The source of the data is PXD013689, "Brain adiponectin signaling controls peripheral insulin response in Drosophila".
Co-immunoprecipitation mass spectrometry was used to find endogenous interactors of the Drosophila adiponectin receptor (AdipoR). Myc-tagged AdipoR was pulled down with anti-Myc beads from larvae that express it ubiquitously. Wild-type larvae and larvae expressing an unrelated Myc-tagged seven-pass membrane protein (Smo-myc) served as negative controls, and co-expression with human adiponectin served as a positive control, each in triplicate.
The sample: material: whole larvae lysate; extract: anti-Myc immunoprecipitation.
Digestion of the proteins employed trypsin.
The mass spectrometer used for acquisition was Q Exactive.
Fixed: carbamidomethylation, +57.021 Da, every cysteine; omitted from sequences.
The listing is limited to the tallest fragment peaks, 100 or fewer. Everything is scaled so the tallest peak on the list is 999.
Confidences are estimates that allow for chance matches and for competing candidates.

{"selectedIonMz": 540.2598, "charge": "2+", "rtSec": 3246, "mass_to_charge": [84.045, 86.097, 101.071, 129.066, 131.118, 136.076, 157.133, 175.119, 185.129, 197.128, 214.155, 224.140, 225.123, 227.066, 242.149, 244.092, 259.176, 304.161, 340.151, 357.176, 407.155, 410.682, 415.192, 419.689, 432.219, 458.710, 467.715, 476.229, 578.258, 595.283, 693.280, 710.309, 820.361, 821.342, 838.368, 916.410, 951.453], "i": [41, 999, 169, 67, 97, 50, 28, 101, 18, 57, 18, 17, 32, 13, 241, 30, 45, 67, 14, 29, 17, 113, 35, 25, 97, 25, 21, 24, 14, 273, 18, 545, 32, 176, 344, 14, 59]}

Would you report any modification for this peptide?
Modifications to report: none.

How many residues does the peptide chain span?
9 residues.

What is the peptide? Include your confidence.
#1 GALQDYQER - 0.99

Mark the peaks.
imm(E-H2O) 84.05, imm(L/I) 86.10, a2 101.07, b2 129.07, imm(Y) 136.08, int(AL-CO) 157.13, y1 175.12, int(AL) 185.13, a3 214.16, b3-H2O 224.14, b3 242.15, int(QD) 244.09, y2 304.16, int(LQD) 357.18, int(QDY) 407.16, y6-H2O(2+) 410.68, y3-NH3 415.19, y6(2+) 419.69, y3 432.22, y7-NH3(2+) 467.72, y7(2+) 476.23, y4-NH3 578.26, y4 595.28, y5-NH3 693.28, y5 710.31, y6-H2O 820.36, y6-NH3 821.34, y6 838.37, y7 951.45

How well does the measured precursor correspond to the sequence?
By calculation the m/z is 540.2594, which means an error of +0.7 ppm.

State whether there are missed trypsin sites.
No missed cleavages.

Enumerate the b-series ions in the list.
b2 and b3.

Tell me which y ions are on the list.
y1, y2, y3, y4, y5, y6 and y7.